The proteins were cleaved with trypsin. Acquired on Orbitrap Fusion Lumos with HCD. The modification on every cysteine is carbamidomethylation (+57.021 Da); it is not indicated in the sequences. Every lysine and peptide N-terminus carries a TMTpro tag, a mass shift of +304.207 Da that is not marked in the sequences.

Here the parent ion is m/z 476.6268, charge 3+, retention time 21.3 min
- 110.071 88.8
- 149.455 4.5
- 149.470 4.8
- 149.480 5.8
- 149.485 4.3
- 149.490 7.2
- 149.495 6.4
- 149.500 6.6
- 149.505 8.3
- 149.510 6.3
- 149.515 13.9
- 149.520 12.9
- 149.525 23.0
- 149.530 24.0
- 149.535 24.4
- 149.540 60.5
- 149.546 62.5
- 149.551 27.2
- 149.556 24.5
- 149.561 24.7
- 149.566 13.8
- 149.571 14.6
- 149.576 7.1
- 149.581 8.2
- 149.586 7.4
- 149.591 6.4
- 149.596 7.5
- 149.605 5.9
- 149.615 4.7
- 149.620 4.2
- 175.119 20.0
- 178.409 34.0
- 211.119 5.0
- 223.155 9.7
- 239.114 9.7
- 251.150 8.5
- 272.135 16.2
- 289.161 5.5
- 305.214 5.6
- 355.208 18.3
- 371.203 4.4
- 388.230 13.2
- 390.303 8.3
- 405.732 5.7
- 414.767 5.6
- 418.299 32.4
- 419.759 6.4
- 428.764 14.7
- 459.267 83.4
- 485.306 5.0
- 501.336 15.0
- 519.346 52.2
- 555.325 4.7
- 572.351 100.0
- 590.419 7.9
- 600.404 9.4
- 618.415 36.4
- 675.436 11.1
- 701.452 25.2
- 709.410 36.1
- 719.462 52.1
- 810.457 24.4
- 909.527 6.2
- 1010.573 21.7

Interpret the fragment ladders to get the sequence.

For precursor m/z 476.6268 and charge 3+: neutral mass 1426.859 Da.

y series (read from the C-terminus; start 19.018, water plus a proton):
y1 175.119: +156.101 = R
y2 289.161: +114.042 = N
y3 388.230: +99.069 = V
y4 459.267: +71.037 = A
y5 572.351: +113.084 = L/I
y6 709.410: +137.059 = H
y7 810.457: +101.047 = T
y8 909.527: +99.070 = V
y9 1010.573: +101.046 = T
MH+ minus the last y ion: 417.29 = L/I with the terminal +304.21

b ions read from the N-terminal end; the starting point is a proton (1.007):
b1 418.299: +417.292 = L/I with the terminal +304.21
b2 519.346: +101.047 = T
b3 618.415: +99.069 = V
b4 719.462: +101.047 = T

The sequence assigned to this spectrum is ITVTHLAVNR, and its computed mass is 1426.858 Da. The masses do not tell L from I, so that choice is not read from the ladders.

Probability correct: 0.99
Peak labels: 110.071 is imm(H) | 175.119 is y1+ | 211.119 is internal TH-CO | 223.155 is internal HL-CO | 239.114 is internal TH | 251.150 is internal HL | 272.135 is y2-NH3+ | 289.161 is y2+ | 305.214 is tag ion | 355.208 is y6++ | 371.203 is y3-NH3+ | 388.230 is y3+ | 390.303 is a1+ | 405.732 is y7++ | 418.299 is b1+ | 419.759 is b5-H2O++ | 428.764 is b5++ | 459.267 is y4+ | 485.306 is b6++ | 501.336 is b2-H2O+ | 519.346 is b2+ | 555.325 is y5-NH3+ | 572.351 is y5+ | 590.419 is a3+ | 600.404 is b3-H2O+ | 618.415 is b3+ | 701.452 is b4-H2O+ | 709.410 is y6+ | 719.462 is b4+ | 810.457 is y7+ | 909.527 is y8+ | 1010.573 is y9+